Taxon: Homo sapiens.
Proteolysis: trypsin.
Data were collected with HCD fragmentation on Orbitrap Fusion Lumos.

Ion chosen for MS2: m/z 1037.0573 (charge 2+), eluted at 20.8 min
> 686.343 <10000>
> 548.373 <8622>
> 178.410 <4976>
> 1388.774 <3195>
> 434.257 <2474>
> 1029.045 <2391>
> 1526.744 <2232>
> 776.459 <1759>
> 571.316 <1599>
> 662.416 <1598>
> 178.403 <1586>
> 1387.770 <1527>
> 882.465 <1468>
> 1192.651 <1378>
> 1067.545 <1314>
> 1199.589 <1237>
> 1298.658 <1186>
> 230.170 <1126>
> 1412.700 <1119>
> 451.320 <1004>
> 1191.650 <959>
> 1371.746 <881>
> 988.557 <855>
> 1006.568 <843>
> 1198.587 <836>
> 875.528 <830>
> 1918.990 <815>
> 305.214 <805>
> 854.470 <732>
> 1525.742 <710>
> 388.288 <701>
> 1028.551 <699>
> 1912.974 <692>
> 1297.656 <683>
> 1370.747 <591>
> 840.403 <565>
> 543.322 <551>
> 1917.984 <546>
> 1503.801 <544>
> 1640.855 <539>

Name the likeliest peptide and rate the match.
[+304.2071]-EHDPVGQMVNNPK[+304.2071]
Conf.: 99%

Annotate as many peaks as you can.
451.320: y_1 +K[+304.2071], 548.373: y_2 +P, 662.416: y_3 +N, 776.459: y_4 +N, 875.528: y_5 +V, 1006.568: y_6 +M, 1191.650: y_8 +GQ, 1387.770: y_10 +PV, 434.257: b_1 +[+304.2071]-E, 571.316: b_2 +H, 686.343: b_3 +D, 882.465: b_5 +PV, 1067.545: b_7 +GQ, 1198.587: b_8 +M, 1297.656: b_9 +V, 1525.742: b_11 +NN, 1370.747: y_10-17, 543.322: a_2, 854.470: a_5, 1028.551: parent-17^2+, 305.214: cleaved tag, 1192.651: y_8 iso1, 1199.589: b_8 iso1, 1371.746: y_10-17 iso1

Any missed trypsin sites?
No missed sites.

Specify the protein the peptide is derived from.
Exportin-2 (CSE1L, P55060), residues 913 to 925.